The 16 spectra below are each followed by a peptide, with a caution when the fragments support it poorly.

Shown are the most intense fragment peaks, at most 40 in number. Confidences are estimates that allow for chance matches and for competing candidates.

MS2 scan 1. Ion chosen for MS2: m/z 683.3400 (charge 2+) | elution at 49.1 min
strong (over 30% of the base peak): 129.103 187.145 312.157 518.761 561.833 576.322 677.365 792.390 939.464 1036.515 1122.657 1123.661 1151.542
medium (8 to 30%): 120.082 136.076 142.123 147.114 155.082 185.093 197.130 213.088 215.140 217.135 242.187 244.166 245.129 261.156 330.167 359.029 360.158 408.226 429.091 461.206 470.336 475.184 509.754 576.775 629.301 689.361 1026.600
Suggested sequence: LTDPFDTPAFNK [99%]
Explained intensity: 75%; Protein: Nardilysin (NRDC, O43847)
Peak annotations: immonium F = 120.082, y1-H2O = 129.103, y1 = 147.114, int DP-CO = 185.093, a2 = 187.145, b2-H2O = 197.130, int DP = 213.088, b2 = 215.140, int PF-CO = 217.135, int PF = 245.129, y2 = 261.156, b3-H2O = 312.157, b3 = 330.167, int DPF = 360.158, y3 = 408.226, int TDPF = 461.206, int DPFD = 475.184, y9-H2O²⁺ = 509.754, y9²⁺ = 518.761, y5 = 576.322, y6 = 677.365, y7 = 792.390, y8 = 939.464, y9 = 1036.515, y10 = 1151.542

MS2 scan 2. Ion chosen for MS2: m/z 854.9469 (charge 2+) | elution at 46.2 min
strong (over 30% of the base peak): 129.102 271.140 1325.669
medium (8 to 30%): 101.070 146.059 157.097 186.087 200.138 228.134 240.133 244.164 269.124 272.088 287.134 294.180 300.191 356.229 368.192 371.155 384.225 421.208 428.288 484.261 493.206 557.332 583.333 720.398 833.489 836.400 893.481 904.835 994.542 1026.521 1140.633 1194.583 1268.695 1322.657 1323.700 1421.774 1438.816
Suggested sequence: GVNIGGAGSYIYEKPLA [99%]
Explained intensity: 54%; Protein: Cysteine-rich protein 2 (CRIP2, P52943)
Peak annotations: a2 = 129.102, b2 = 157.097, int GGA = 186.087, int NI-CO = 200.138, int NI = 228.134, b3 = 271.140, y3 = 300.191, a4 = 356.229, b4 = 384.225, int YEK = 421.208, y4 = 428.288, y5 = 557.332, y6 = 720.398, y7 = 833.489, y11-NH3 = 1194.583, y13 = 1325.669

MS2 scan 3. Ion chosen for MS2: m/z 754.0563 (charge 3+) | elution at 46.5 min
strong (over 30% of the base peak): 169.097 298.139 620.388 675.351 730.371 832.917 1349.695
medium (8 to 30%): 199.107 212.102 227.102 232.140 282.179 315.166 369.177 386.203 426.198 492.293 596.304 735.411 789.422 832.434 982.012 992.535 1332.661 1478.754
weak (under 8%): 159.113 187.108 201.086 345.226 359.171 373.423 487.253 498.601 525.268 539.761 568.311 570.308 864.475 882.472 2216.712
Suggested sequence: APEAQVSVQPNFQQDKFLGR with an M+1 precursor [85%]; else other [15%]
Explained intensity: 79%; Protein: Prostaglandin-H2 D-isomerase (PTGDS, P41222)
Peak annotations: int VS-CO = 159.113, b2 = 169.097, int VS = 187.108, int PE-CO = 199.107, int EA = 201.086, int PN = 212.102, int PE = 227.102, y2 = 232.140, b3 = 298.139, int QVS = 315.166, y3 = 345.226, int PNF = 359.171, b4 = 369.177, int AQVS = 386.203, int PEAQ = 426.198, y4 = 492.293, int PEAQV = 525.268, a6 = 568.311, b6 = 596.304, y5 = 620.388, y11²⁺ = 675.351, y12-H2O²⁺ = 730.371, y6 = 735.411, y14²⁺ = 832.434, y11-NH3 = 1332.661, y11 = 1349.695

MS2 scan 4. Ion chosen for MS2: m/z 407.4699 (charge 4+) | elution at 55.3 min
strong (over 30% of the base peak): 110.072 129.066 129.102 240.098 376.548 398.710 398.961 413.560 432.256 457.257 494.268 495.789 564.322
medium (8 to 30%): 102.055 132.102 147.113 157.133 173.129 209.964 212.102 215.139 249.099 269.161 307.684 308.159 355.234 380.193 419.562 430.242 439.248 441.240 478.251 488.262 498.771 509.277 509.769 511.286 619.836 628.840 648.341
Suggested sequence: EQLEHIKTHELHL [99%]
Explained intensity: 44%; Protein: Tyrosine-protein kinase CSK (CSK, P41240)
Peak annotations: a1 = 102.055, immonium H = 110.072, y1 = 132.102, b2-H2O = 240.098, y2 = 269.161, y9³⁺ = 376.548, int LEH = 380.193, y10³⁺ = 419.562, y7-H2O²⁺ = 430.242, y7²⁺ = 439.248, y11³⁺ = 457.257, y8²⁺ = 495.789, y4 = 511.286, y9²⁺ = 564.322, y10-H2O²⁺ = 619.836, y10²⁺ = 628.840, y5 = 648.341

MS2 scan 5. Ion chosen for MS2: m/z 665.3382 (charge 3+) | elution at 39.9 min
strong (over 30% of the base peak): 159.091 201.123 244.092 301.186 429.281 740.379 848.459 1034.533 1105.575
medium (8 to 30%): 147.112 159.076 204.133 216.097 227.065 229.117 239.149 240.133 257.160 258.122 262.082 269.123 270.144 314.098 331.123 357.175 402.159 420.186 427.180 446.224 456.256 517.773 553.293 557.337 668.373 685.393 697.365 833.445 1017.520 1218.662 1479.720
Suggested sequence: SQSISSWLAWYQQKPGK [90%]
Explained intensity: 63%; Protein: Immunoglobulin kappa variable 1-5 (IGKV1-5, P01602)
Peak annotations: y1 = 147.112, immonium W = 159.091, int SI = 201.123, y2 = 204.133, b2 = 216.097, int QK = 257.160, int AW = 258.122, y3 = 301.186, int YQQ = 420.186, y4 = 429.281, y8²⁺ = 517.773, y9²⁺ = 553.293, y5 = 557.337, y6-NH3 = 668.373, y6 = 685.393, y7 = 848.459, y8-NH3 = 1017.520, y8 = 1034.533, y9 = 1105.575, y10 = 1218.662

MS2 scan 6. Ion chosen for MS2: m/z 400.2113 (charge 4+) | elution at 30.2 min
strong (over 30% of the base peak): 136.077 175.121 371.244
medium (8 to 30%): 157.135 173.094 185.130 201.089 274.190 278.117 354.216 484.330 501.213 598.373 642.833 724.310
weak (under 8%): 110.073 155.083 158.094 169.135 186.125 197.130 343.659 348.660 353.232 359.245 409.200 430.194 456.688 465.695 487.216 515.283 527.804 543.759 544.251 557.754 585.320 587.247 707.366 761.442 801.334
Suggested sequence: IAEDDRHYNIPVR [99%]
Explained intensity: 79%; Protein: Ubiquitin thioesterase otulin (OTULIN, Q96BN8)
Peak annotations: immonium H = 110.073, immonium Y = 136.077, a2 = 157.135, y1-NH3 = 158.094, int PV-CO = 169.135, int AE-CO = 173.094, y1 = 175.121, b2 = 185.130, y3²⁺ = 186.125, int PV = 197.130, int AE = 201.089, y2 = 274.190, int YN = 278.117, y3-H2O = 353.232, y3-NH3 = 354.216, y3 = 371.244, int DRH = 409.200, y4 = 484.330, y8²⁺ = 527.804, b9²⁺ = 557.754, y9²⁺ = 585.320, y5 = 598.373, y10²⁺ = 642.833, y6 = 761.442

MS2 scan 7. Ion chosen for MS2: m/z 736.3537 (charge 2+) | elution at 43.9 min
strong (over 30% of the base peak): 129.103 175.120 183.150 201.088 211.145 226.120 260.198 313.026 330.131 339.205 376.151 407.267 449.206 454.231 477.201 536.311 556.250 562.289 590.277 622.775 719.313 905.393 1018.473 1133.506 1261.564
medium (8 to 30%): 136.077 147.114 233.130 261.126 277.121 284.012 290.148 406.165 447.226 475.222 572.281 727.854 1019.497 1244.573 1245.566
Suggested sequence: PIQDIWYHEDR [99%]
Explained intensity: 39%; Protein: Small ribosomal subunit protein mS23 (MRPS23, Q9Y3D9)
Peak annotations: immonium Y = 136.077, y1 = 175.120, a2 = 183.150, b2 = 211.145, y2 = 290.148, b3 = 339.205, b4 = 454.231, y4 = 556.250, y9-NH3²⁺ = 622.775, y5 = 719.313, y6 = 905.393, y7 = 1018.473, y8 = 1133.506, y9 = 1261.564

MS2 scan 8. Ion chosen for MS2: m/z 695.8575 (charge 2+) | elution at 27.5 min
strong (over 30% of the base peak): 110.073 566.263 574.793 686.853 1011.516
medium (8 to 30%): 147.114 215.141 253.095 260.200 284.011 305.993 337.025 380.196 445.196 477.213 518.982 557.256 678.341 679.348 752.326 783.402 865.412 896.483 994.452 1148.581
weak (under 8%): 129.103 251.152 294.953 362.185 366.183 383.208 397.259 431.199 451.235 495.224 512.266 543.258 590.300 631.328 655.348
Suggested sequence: EIHDLQEEHIK [99%]
Explained intensity: 78%; Protein: Kinesin-like protein KIF3B (KIF3B, O15066)
Peak annotations: immonium H = 110.073, y1-H2O = 129.103, y1 = 147.114, a2 = 215.141, int IH = 251.152, int HD = 253.095, y2 = 260.200, b3-H2O = 362.185, int IHD = 366.183, b3 = 380.196, y3 = 397.259, b4-H2O = 477.213, b4 = 495.224, b9-H2O²⁺ = 557.256, b9²⁺ = 566.263, y9²⁺ = 574.793, b5-H2O = 590.300, y10²⁺ = 631.328, y5 = 655.348, precursor-H2O²⁺ = 686.853, y6 = 783.402, b7 = 865.412, y7 = 896.483, b8 = 994.452, y8 = 1011.516, y9 = 1148.581

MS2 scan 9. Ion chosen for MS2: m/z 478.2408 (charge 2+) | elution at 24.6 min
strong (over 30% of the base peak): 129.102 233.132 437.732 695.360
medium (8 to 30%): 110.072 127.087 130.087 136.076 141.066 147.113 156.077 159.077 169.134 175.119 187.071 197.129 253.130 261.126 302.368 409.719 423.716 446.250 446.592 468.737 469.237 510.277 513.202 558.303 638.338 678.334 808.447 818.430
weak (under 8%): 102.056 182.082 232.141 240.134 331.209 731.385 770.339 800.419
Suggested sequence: M(ox)LGQTRPH [99%]
Explained intensity: 47%; Protein: Focal adhesion kinase 1 (PTK2, Q05397)
Peak annotations: immonium H = 110.072, y1 = 156.077, b2-CH4SO = 197.129, a2 = 233.132, y2 = 253.130, b2 = 261.126, precursor-H2O²⁺ = 469.237, y4 = 510.277, y5 = 638.338, y6-NH3 = 678.334, y6 = 695.360, b7 = 800.419, y7 = 808.447

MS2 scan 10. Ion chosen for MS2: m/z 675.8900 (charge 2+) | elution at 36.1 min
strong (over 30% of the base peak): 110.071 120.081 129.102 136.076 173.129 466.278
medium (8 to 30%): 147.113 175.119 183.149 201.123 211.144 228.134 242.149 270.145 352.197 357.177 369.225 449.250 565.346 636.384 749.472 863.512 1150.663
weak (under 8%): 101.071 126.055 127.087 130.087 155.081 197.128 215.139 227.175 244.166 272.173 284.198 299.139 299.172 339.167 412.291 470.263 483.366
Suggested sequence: SLSSLNLAVPPPR [99%]
Explained intensity: 57%; Protein: Epidermal growth factor receptor substrate 15 (EPS15, P42566)
Peak annotations: a2 = 173.129, y1 = 175.119, int VP = 197.128, b2 = 201.123, int LN = 228.134, b3-H2O = 270.145, y2 = 272.173, int LAV = 284.198, int NLA = 299.172, y3-NH3 = 352.197, b4-H2O = 357.177, y3 = 369.225, y4-NH3 = 449.250, y4 = 466.278, b5-H2O = 470.263, y5 = 565.346, y6 = 636.384, y7 = 749.472, y8 = 863.512, y11 = 1150.663

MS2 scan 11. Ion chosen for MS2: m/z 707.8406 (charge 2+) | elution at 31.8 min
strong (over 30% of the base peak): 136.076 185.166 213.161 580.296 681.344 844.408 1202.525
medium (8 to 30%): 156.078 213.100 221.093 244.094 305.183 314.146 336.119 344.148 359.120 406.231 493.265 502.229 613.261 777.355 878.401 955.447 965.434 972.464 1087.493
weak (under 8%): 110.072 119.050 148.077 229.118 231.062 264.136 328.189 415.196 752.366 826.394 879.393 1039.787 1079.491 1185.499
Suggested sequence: VLDDQYTSSTGTK [99%]
Explained intensity: 75%; Protein: Tyrosine-protein kinase ITK/TSK (ITK, Q08881)
Peak annotations: immonium Y = 136.076, a2 = 185.166, b2 = 213.161, int LD = 229.118, int DD = 231.062, int DQ = 244.094, y3 = 305.183, b3 = 328.189, int LDD = 344.148, int DDQ = 359.120, y4 = 406.231, y5 = 493.265, y6 = 580.296, y7 = 681.344, y8-H2O = 826.394, y8 = 844.408, y9-NH3 = 955.447, y9 = 972.464, y10 = 1087.493, y11-NH3 = 1185.499, y11 = 1202.525

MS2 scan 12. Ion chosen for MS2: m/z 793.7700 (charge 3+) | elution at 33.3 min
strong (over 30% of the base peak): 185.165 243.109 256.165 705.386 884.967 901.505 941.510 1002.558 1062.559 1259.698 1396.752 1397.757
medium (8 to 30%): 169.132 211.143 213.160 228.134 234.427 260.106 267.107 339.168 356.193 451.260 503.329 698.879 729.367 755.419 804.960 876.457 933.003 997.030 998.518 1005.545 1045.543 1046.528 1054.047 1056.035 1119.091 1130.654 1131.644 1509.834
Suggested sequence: (carb)-VLNQLC(cam)VLHEKTPVSDRVTK [90%]
Explained intensity: 88%; Protein: Albumin (ALB, P02768)
Peak annotations: int VL-CO = 185.165, int VL = 213.160, int LN = 228.134, int NQ = 243.109, b2 = 256.165, int C(cam)V = 260.106, int HE = 267.107, int LNQ = 356.193, y8²⁺ = 451.260, y4 = 503.329, y12²⁺ = 698.879, y6 = 705.386, y13²⁺ = 755.419, y14²⁺ = 804.960, y15-NH3²⁺ = 876.457, y15²⁺ = 884.967, y8 = 901.505, y16-NH3²⁺ = 933.003, y16²⁺ = 941.510, y17-NH3²⁺ = 997.030, y9 = 1002.558, y17²⁺ = 1005.545, y18-NH3²⁺ = 1054.047, y18²⁺ = 1062.559, y19²⁺ = 1119.091, y10 = 1130.654, y11 = 1259.698, y12 = 1396.752, y12+i = 1397.757, y13 = 1509.834

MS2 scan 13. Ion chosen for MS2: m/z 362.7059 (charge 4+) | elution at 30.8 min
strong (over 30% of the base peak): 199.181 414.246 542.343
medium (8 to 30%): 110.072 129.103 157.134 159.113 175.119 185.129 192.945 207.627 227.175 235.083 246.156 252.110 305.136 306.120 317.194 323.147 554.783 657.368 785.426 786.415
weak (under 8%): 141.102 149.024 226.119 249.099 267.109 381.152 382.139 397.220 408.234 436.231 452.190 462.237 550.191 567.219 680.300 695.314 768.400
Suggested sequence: LILANHQ(deam)DKPAAR [70%]; else LILAN(deam)HQDKPAAR [25%]
Protein: ADP-ribosylation factor-like protein 15 (ARL15, Q9NXU5)
Peak annotations under the best match: immonium H = 110.072, int LA-CO = 157.134, y1 = 175.119, int LA = 185.129, a2 = 199.181, y4²⁺ = 207.627, b2 = 227.175, y2 = 246.156, int NH = 252.110, int HQ(deam) = 267.109, y3 = 317.194, int ANH = 323.147, int NHQ(deam) = 381.152, int HQ(deam)D = 382.139, y4-NH3 = 397.220, y4 = 414.246, int LANH = 436.231, int ANHQ(deam) = 452.190, y8²⁺ = 462.237, y5 = 542.343, y10²⁺ = 554.783, y6 = 657.368, y7-H2O = 768.400, y7 = 786.415

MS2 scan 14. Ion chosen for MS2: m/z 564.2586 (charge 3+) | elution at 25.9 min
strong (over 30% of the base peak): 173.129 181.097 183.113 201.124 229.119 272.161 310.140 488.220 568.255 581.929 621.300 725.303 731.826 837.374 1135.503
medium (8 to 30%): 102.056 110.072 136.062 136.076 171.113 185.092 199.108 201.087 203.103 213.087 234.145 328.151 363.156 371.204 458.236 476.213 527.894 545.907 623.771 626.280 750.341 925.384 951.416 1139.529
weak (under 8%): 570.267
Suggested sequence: IDPTEPSNSEYSHSK [99%]
Explained intensity: 71%; Protein: BRISC complex subunit Abraxas 2 (ABRAXAS2, Q15018)
Peak annotations: immonium E = 102.056, immonium H = 110.072, immonium Y = 136.076, int PT-CO = 171.113, int PT-H2O = 181.097, int PS = 185.092, int PT = 199.108, a2 = 201.124, int DP = 213.087, b2 = 229.119, y2 = 234.145, int PTE-H2O = 310.140, int PTE = 328.151, y3 = 371.204, y4 = 458.236, y8²⁺ = 476.213, y13³⁺ = 488.220, y10²⁺ = 568.255, y5 = 621.300, y11-H2O²⁺ = 623.771, int PTEPSN = 626.280, y13²⁺ = 731.826, y6 = 750.341, y7 = 837.374, y8 = 951.416, y10 = 1135.503

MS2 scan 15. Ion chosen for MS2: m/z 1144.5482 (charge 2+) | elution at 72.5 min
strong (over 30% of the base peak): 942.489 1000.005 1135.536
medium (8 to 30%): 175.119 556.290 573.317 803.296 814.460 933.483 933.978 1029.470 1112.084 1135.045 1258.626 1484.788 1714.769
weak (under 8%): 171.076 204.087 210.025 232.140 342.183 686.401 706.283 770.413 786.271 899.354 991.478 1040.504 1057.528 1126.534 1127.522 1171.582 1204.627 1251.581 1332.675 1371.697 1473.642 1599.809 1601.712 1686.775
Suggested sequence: (carb)-MDDQRDLISNNEQLPMLGR [90%]
Explained intensity: 67%; Protein: HLA class II histocompatibility antigen gamma chain (CD74, P04233)
Peak annotations: y1 = 175.119, y2 = 232.140, int LPM = 342.183, y5-NH3 = 556.290, y5 = 573.317, y6 = 686.401, y7 = 814.460, y16-H2O²⁺ = 933.483, y16-NH3²⁺ = 933.978, y16²⁺ = 942.489, y17²⁺ = 1000.005, precursor-H2O²⁺ = 1135.536, y10 = 1171.582, y11 = 1258.626, y12 = 1371.697, y13 = 1484.788, y14 = 1599.809

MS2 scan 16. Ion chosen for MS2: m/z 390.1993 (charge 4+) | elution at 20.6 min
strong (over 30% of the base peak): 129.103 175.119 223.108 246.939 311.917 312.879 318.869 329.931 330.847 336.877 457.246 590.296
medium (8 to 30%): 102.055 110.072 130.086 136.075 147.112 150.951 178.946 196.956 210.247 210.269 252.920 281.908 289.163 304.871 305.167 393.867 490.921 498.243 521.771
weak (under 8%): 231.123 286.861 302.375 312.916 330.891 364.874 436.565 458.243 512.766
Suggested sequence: SYKHEPERLENR [99%]
Explained intensity: 43%; Protein: 5'-AMP-activated protein kinase subunit gamma-2 (PRKAG2, Q9UGJ0)
Peak annotations: immonium E = 102.055, immonium H = 110.072, immonium Y = 136.075, y1 = 175.119, a2 = 223.108, y2 = 289.163, y7³⁺ = 305.167, y9³⁺ = 393.867, y10³⁺ = 436.565, y7²⁺ = 457.246, y11³⁺ = 490.921, b4-H2O = 498.243, y8-H2O²⁺ = 512.766, y8²⁺ = 521.771, y9²⁺ = 590.296

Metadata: Sample from Homo sapiens. Fragmented using HCD.